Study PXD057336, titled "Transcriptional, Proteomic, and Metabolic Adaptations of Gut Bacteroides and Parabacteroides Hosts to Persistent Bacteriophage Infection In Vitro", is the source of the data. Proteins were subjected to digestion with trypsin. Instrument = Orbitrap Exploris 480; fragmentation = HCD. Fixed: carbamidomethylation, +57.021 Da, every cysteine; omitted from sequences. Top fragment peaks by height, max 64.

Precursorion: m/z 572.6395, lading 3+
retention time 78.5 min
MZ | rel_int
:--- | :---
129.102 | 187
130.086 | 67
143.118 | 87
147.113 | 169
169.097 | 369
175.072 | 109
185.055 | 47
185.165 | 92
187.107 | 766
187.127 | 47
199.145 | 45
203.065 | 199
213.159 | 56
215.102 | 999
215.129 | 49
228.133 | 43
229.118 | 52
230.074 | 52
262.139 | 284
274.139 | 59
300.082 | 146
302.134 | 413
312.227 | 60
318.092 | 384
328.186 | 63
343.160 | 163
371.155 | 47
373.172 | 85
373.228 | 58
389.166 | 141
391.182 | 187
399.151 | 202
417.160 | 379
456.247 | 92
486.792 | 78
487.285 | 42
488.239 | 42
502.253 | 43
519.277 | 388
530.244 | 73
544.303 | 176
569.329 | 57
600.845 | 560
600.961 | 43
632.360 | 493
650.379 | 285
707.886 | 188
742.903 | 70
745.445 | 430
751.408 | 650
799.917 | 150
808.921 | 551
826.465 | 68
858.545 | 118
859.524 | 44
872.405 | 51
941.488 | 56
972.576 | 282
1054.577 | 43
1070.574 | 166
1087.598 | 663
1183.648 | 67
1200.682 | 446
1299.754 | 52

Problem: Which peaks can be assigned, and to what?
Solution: 147.113: y(1), 262.139: y(2), 391.182: y(3), 519.277: y(4), 632.360: y(5), 745.445: y(6), 373.228: y(6)^2, 972.576: y(8), 486.792: y(8)^2, 1087.598: y(9), 544.303: y(9)^2, 1200.682: y(10), 600.845: y(10)^2, 1299.754: y(11), 650.379: y(11)^2, 707.886: y(12)^2, 751.408: y(13)^2, 808.921: y(14)^2, 215.102: b(2), 302.134: b(3), 417.160: b(4), 129.102: y(1)-H2O, 130.086: y(1)-NH3, 373.172: y(3)-H2O, 502.253: y(4)-NH3, 1070.574: y(9)-NH3, 1183.648: y(10)-NH3, 799.917: y(14)-H2O^2, 399.151: b(4)-H2O, 187.107: a(2), 274.139: a(3), 389.166: a(4), 175.072: int. DS-CO, 185.055: int. DS-H2O, 185.165: int. VI-CO, 203.065: int. DS, 213.159: int. VI, 228.133: int. NL, 229.118: int. ID, 300.082: int. DSD-H2O, 318.092: int. DSD, 328.186: int. DVI, 343.160: int. IDN, 456.247: int. IDNL

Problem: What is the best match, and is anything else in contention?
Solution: VDSDVIDNLIIKEDK
Confidence: 0.99